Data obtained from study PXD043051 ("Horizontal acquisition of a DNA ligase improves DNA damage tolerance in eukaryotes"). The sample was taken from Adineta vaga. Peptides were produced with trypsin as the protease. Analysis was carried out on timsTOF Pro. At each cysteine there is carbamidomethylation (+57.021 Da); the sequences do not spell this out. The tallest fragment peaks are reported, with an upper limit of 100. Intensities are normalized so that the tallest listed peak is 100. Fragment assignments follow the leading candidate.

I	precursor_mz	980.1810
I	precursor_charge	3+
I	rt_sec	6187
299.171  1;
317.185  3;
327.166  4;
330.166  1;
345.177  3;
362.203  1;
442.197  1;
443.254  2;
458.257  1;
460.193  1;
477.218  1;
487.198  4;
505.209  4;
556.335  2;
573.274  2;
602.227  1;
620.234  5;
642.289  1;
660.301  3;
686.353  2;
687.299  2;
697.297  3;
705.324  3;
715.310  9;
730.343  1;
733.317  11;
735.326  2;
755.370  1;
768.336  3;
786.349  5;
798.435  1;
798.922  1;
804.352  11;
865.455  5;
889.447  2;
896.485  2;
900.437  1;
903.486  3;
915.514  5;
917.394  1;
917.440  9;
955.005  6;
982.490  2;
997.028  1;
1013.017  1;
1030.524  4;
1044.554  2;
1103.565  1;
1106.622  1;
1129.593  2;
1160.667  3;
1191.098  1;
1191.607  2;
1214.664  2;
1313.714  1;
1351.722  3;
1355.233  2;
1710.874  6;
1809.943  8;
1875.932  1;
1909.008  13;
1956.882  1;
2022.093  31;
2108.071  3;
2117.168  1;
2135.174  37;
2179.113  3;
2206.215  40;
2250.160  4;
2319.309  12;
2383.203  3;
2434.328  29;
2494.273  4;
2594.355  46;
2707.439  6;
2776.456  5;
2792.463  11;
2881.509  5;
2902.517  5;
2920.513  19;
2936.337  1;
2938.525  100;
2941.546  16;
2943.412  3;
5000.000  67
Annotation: 317.185 a4, 327.166 b4-H2O, 330.166 LES internal, 345.177 b4, 443.254 LESI internal, 458.257 y8++, 487.198 b5-H2O, 505.209 b5, 602.227 b6-H2O, 620.234 b6, 705.324 a7, 715.310 b7-H2O, 733.317 b7, 786.349 b8-H2O, 804.352 b8, 889.447 a9, 915.514 y8, 917.440 b9, 955.005 y17++, 1030.524 b10, 1044.554 y9, 1129.593 b11, 1214.664 y11, 1351.722 y12, 1710.874 y15, 1809.943 y16, 1909.008 y17, 2022.093 y18, 2117.168 y19-H2O, 2135.174 y19, 2206.215 y20, 2319.309 y21, 2434.328 y22, 2594.355 y23, 2707.439 y24, 2776.456 y25-H2O, 2881.509 y26, 2938.525 precursor
What it could be:
1. GSSLCDLAILVVDLMHGIEPQTLESIK [likely]
2. GSSLCDLAILVVDLMHGLEPQTLESIK [unlikely]
Observed mass: 2937.521 Da